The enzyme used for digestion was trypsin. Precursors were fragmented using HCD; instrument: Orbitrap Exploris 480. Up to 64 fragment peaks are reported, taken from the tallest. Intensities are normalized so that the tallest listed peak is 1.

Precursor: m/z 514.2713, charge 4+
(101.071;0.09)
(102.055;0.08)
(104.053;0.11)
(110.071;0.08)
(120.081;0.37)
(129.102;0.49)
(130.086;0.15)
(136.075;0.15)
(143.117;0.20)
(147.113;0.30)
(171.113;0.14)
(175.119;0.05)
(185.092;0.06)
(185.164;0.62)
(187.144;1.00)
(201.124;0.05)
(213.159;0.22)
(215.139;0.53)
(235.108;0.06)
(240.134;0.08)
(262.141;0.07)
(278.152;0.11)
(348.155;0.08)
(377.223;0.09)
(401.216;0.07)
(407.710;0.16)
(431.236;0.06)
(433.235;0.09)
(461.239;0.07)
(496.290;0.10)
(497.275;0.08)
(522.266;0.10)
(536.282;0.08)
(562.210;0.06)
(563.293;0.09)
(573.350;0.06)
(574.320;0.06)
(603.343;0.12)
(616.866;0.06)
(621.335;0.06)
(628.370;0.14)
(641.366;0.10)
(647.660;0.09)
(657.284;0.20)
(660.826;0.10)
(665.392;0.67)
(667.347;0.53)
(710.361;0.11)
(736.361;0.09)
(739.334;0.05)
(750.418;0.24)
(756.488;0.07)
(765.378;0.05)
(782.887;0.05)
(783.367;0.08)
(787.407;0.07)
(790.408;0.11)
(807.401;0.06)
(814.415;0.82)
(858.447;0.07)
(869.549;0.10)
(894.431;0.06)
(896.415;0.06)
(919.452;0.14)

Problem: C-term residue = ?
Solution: Lysine [K].

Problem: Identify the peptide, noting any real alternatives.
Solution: LGIDHVVDASKENLADVMK
Confidence: 0.99
Competing matches: none

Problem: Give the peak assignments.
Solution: 102.055 [imm E], 104.053 [imm M], 110.071 [imm H], 129.102 [y1-H2O], 130.086 [y1-NH3], 143.117 [a2], 147.113 [y1], 171.113 [b2], 278.152 [y2], 377.223 [y3], 536.282 [b5], 563.293 [y5], 647.660 [y18+++], 660.826 [y12++], 710.361 [y13++], 790.408 [y7], 919.452 [y8]

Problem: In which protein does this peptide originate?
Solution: L-threonine 3-dehydrogenase (tdh, Q1MDT5, Rhizobium johnstonii), residues 211 to 229 (shared; other genes: 1).

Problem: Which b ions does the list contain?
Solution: b2 and b5.